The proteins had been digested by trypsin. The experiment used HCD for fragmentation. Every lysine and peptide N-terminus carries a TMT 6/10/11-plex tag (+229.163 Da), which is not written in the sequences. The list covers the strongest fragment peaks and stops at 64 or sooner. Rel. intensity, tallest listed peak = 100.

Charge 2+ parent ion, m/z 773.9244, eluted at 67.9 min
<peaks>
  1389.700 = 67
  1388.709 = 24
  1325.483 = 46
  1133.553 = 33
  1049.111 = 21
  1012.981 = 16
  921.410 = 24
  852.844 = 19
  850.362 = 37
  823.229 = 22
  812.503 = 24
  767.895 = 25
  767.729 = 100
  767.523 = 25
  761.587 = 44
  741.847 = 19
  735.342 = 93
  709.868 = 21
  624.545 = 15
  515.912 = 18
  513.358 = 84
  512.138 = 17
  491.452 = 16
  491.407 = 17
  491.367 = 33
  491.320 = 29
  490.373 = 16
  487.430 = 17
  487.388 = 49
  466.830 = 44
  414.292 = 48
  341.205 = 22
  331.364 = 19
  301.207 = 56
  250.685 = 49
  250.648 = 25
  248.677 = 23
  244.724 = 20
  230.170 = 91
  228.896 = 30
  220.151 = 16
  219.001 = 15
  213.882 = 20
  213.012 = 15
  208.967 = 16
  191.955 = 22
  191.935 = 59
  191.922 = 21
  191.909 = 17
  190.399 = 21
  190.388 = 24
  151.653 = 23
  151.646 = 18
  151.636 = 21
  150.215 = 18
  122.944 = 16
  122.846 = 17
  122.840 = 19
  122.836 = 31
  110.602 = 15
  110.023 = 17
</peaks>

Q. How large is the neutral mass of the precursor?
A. From (m/z − 1.00728) × 2 we get 1545.834 Da.

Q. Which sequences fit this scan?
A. ALVIAN(+0.98)SGSNNTR 99%

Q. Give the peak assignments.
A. [(230.170, "whole tag"), (301.207, "b1"), (414.292, "b2"), (513.358, "b3"), (735.342, "y7"), (812.503, "b6"), (850.362, "y8"), (921.410, "y9"), (1133.553, "y11")]

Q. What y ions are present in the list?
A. y7, y8, y9 and y11.

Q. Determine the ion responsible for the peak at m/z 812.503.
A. m/z 812.503 is labelled b6, which refers to the first 6 residues (ALVIAN), charge 1+.

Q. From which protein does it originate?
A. 4-hydroxy-tetrahydrodipicolinate synthase (dapA, A0AAP8IZZ6), residues 72 to 84.

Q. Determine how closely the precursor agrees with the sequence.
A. m/z calculated: 773.9230. Resulting error: +1.9 ppm.